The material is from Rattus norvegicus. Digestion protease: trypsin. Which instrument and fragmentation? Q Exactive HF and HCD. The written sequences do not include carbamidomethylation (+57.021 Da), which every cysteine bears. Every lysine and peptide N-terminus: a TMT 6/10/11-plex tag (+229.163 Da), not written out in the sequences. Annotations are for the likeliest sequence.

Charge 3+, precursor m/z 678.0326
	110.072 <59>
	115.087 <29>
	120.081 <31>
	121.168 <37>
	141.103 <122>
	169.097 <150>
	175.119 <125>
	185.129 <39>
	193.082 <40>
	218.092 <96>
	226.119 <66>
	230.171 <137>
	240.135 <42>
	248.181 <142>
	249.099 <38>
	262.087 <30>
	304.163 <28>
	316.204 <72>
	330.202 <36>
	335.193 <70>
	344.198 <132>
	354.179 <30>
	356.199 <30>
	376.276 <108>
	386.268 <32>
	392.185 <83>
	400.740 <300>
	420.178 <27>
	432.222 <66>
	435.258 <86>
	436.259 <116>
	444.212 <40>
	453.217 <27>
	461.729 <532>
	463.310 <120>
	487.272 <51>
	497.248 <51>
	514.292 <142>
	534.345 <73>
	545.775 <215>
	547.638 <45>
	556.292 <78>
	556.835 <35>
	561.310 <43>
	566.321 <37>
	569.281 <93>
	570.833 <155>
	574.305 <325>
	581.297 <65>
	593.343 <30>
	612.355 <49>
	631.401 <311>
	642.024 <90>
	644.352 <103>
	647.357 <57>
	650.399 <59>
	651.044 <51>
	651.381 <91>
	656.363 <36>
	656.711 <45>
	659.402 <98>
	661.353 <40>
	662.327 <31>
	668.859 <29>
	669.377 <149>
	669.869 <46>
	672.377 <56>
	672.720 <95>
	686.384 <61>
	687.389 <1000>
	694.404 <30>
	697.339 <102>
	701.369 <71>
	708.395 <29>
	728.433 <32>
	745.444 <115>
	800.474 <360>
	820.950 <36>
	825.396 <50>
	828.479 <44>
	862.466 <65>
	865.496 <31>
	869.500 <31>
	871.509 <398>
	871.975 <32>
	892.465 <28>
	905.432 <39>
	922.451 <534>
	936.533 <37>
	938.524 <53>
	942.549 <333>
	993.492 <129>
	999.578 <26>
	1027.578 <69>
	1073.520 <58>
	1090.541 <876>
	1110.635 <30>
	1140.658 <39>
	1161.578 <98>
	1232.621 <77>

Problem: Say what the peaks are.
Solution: y1 at 175.119, y2 at 304.163, y3 at 432.222, y4 at 569.281, y5 at 697.339, y6 at 825.396, y7 at 922.451, y7++ at 461.729, y8 at 993.492, y8++ at 497.248, y9 at 1090.541, y9++ at 545.775, y10 at 1161.578, y10++ at 581.297, y11 at 1232.621, b3 at 487.272, b4 at 574.305, b5 at 687.389, b6 at 800.474, b7 at 871.509, b8 at 942.549, b10 at 1110.635, y7-NH3 at 905.432, y7-NH3++ at 453.217, y9-NH3 at 1073.520, b4-H2O at 556.292, b5-H2O at 669.377, int AP-CO at 141.103, int AP at 169.097, int LA at 185.129, int PQ at 226.119, int AAP at 240.135, int PQQ at 354.179, imm(H) at 110.072, cleaved tag at 230.171

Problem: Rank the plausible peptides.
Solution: GAESILAAPAPQQHQER, near certain

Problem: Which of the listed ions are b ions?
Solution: b3, b4, b5, b6, b7, b8 and b10.

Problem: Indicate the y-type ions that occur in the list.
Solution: y1, y2, y3, y4, y5, y6, y7, y8, y9, y10 and y11.